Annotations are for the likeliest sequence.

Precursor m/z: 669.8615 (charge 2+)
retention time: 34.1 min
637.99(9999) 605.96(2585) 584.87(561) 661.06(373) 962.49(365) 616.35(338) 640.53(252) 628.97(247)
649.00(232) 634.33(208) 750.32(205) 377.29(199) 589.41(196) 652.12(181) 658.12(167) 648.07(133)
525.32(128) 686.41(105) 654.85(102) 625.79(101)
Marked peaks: 750.32: y4, 962.49: y6, 661.06: p-H2O^2+
Sequence: (tmt)-M(ox)PDM(ox)NIK(tmt) - 90%
Modified residues: a TMT 6/10/11-plex tag on the N-terminus, oxidation on M1, oxidation on M4 and a TMT 6/10/11-plex tag on K7
Chemical formula: C51[13C]8H101N11[15N]2O17S2
Bond coverage: 2 of 6
Protein match: Neuroblast differentiation-associated protein AHNAK (AHNAK, Q09666)
Position in protein: 3533-3539
Measured neutral mass: 1337.708 Da
Order not fixed by the main ion series: P2-D3, M4-K7

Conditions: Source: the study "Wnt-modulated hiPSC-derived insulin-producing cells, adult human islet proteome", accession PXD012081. Sample source (organism): Homo sapiens. The sample: run type: fraction series; material: hiPSC-derived pancreatic endocrine cells and adult pancreatic islets (mixed in TMT pool); extract: basic pH reversed-phase peptide fraction. Digestion was done with trypsin. Fragment spectra were generated by CID and measured on Orbitrap Fusion. Fragments were measured at unit resolution, so match them within 0.5 m/z.